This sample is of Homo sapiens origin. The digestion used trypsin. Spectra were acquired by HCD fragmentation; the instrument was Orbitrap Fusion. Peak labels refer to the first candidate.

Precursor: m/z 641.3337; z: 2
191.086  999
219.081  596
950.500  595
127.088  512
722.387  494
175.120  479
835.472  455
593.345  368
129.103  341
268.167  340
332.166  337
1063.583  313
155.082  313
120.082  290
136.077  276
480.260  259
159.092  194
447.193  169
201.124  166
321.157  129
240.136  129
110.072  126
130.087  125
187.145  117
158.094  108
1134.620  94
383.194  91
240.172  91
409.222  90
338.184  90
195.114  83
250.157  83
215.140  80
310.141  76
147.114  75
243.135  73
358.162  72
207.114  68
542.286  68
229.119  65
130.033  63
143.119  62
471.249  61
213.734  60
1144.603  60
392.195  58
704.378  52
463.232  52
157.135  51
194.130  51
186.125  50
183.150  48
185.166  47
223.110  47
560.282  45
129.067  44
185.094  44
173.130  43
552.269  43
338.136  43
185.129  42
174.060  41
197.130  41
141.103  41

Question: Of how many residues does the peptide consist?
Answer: Residues: 11.

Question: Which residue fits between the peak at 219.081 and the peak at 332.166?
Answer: The gap is 113.085, which matches leucine or isoleucine (L/I), residue mass 113.084.

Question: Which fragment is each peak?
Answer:
175.120	y1 +R
338.184	y2 +Y
409.222	y3 +A
480.260	y4 +A
593.345	y5 +I
722.387	y6 +E
835.472	y7 +I
950.500	y8 +D
1063.583	y9 +L
1134.620	y10 +A
219.081	b2 +M(ox)A
332.166	b3 +L
447.193	b4 +D
560.282	b5 +I
158.094	y1-NH3
321.157	y2-NH3
392.195	y3-NH3
463.232	y4-NH3
704.378	y6-H2O
155.082	b2-CH4SO
268.167	b3-CH4SO
383.194	b4-CH4SO
191.086	a2
157.135	AL-CO internal
185.129	AL internal
201.124	LD-CO internal
215.140	IE-CO internal
229.119	LD internal
243.135	IE internal
358.162	DIE internal
471.249	LDIE internal
136.077	Imm-Y

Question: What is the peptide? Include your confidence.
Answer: M(ox)ALDIEIAAYR
Confidence: confident

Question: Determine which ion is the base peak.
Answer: m/z 191.086 is a2: the first 2 residues (MA), charge 1+, minus CO.

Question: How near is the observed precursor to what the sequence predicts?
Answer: The deviation from the calculated m/z of 641.3290 is +7.3 ppm.

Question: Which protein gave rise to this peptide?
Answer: Alpha-internexin (INA, Q16352), residues 387 to 397; the same sequence is also encoded elsewhere (other genes: 3).

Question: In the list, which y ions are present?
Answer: y1, y2, y3, y4, y5, y6, y7, y8, y9 and y10.